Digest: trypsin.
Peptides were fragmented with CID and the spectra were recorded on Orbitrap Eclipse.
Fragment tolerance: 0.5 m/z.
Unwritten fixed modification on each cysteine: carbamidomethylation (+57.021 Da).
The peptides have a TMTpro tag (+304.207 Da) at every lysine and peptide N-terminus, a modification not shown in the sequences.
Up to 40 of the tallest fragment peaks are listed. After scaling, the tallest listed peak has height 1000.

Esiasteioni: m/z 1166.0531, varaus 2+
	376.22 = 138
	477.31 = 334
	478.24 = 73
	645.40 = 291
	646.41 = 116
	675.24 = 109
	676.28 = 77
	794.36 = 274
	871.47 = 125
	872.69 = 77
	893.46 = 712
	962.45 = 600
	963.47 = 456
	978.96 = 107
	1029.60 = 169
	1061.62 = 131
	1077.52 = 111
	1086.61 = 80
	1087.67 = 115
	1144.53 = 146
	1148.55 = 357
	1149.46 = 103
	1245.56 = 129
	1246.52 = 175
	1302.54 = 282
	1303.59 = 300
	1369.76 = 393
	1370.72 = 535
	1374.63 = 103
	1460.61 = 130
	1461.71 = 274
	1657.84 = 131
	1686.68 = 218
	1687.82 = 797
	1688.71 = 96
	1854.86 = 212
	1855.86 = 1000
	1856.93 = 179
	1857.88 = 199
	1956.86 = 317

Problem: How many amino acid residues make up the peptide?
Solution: Peptide length = 22 residues.

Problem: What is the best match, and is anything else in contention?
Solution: ATPAPESAGPADSAEAEGGDAR (prob. 0.99)

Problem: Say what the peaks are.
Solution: b1 376.22; b2 477.31; b2 M+1 478.24; b4 645.40; b4 M+1 646.41; y7 675.24; b6 871.47; y10 962.45; y10 M+1 963.47; b8 1029.60; y11 1077.52; b9 1086.61; y12 1148.55; y12 M+1 1149.46; y13 1245.56; y14 1302.54; b12 1369.76; y16 1460.61; y18 1686.68; y20 1854.86; b17 1856.93; b17 M+1 1857.88

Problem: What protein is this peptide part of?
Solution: Secreted protein (KY5_4465, A0A291QDE5), residues 212 to 233.

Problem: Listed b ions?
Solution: b1, b2, b4, b6, b8, b9, b12 and b17.